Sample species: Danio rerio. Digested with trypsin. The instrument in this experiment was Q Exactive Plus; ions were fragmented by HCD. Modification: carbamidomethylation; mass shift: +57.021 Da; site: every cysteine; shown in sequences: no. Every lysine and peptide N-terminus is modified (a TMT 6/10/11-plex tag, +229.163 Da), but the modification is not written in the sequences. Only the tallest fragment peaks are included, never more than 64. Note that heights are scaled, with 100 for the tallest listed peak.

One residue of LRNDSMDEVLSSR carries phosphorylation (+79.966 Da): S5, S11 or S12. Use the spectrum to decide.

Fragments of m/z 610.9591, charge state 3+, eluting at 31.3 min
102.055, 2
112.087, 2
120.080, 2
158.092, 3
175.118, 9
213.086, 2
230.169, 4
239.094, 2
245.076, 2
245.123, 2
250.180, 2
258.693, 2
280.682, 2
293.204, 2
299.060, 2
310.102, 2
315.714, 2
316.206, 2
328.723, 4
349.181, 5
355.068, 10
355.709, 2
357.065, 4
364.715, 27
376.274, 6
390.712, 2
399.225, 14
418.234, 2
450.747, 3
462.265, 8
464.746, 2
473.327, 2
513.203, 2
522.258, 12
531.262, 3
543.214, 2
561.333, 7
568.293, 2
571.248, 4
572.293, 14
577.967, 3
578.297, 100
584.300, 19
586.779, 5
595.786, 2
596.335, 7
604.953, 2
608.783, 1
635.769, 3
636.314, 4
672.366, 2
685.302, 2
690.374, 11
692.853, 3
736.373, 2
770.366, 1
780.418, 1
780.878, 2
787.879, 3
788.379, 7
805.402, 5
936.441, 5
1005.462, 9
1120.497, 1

S5 bears the modification, and the peptide is LRNDS(+79.97)MDEVLSSR. Take y4 at 462.265, y5 at 561.333 and y6 at 690.374: this evidence fits S5 and not S11. S5 fits y4 at 462.265, y5 at 561.333 and y6 at 690.374; the alternative, S12, fails to.

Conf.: 99%
Interpreted peaks: 175.118 = y1; 349.181 = y3; 462.265 = y4; 561.333 = y5; 690.374 = y6; 805.402 = y7; 936.441 = y8; 250.180 = b2^2+; 364.715 = b4^2+; 571.248 = b7^2+; 635.769 = b8^2+; 685.302 = b9^2+; 158.092 = y1-17; 245.123 = y2-17; 672.366 = y6-18; 788.379 = y7-17; 1005.462 = y9-98; 543.214 = y9-18^2+; 1120.497 = y10-98; 355.709 = b4-18^2+; 399.225 = b5-98^2+; 464.746 = b6-98^2+; 522.258 = b7-98^2+; 586.779 = b8-98^2+; 636.314 = b9-98^2+; 692.853 = b10-98^2+; 736.373 = b11-98^2+; 578.297 = precursor-98^3+; 604.953 = precursor-18^3+; 245.076 = int. DE; 102.055 = imm E; 112.087 = imm R-17; 230.169 = cleaved tag